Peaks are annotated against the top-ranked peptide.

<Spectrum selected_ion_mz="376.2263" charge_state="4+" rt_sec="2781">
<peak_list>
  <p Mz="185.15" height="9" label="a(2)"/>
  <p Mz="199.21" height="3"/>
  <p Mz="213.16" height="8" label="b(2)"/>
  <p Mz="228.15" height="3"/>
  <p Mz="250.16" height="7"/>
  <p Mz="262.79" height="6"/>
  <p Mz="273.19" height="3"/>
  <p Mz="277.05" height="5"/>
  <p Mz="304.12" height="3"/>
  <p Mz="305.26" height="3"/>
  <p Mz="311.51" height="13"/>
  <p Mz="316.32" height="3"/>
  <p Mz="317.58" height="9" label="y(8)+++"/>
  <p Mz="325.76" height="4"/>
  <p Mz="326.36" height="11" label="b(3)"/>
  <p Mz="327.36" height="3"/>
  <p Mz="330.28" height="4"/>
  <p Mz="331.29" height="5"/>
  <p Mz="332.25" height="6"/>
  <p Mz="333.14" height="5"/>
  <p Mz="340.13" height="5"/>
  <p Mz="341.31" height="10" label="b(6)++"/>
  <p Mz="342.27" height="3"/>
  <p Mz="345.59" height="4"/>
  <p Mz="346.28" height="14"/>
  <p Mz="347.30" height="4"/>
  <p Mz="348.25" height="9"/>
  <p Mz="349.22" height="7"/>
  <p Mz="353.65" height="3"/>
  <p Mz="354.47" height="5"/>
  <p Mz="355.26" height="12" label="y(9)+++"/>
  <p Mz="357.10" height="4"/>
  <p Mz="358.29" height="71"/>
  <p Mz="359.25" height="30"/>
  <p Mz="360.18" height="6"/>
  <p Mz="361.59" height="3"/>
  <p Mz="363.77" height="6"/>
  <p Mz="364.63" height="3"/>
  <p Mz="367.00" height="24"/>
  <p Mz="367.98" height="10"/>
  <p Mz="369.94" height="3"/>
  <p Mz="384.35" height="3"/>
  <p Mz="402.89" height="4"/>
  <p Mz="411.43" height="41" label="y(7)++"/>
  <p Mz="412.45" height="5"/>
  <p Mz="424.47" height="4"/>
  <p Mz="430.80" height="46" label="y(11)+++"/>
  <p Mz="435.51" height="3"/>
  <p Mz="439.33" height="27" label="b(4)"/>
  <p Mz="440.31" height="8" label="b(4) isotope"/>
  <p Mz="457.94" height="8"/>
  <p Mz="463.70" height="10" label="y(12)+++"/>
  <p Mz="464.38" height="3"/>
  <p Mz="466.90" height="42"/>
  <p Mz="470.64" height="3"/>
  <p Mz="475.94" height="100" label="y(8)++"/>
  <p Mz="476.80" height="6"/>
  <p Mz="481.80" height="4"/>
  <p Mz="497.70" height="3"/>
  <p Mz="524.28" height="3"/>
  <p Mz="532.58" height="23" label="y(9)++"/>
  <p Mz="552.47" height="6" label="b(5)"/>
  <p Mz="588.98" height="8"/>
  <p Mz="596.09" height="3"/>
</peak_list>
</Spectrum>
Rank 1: LVLLIEDTDKSKK [0.99]
Elemental formula: C67H120N16O22; Monoisotopic mass: 1500.8763 Da; Mass error: -0.1 ppm; Protein: DUF5724 domain-containing protein (NCTC13307_00361, A0A381I695); Residues: 110-122; Precursor neutral mass: 1500.876 Da; Order taken from the database: D7-K13

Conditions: Origin (species): Clostridioides difficile 050-P50-2011. Cells lysed by sonication in urea/thiourea/CHAPS buffer, acetone precipitation, SDS-PAGE with lanes cut into 10 slices, in-gel trypsin digestion; nanoLC (self-packed C18, 80 min acetic acid/acetonitrile gradient) on an Orbitrap Elite. The sample: material: cells (cytoplasmic proteome); genotype: wild type; treatment: low iron; dose: 0.2 µM iron; time: exponential growth phase; medium: Clostridium difficile minimal medium (CDMM). Digestion of the proteins employed trypsin. Spectra from LTQ Orbitrap Elite, fragmentation method CID. Low-resolution MS/MS; allow 0.5 m/z on fragment masses.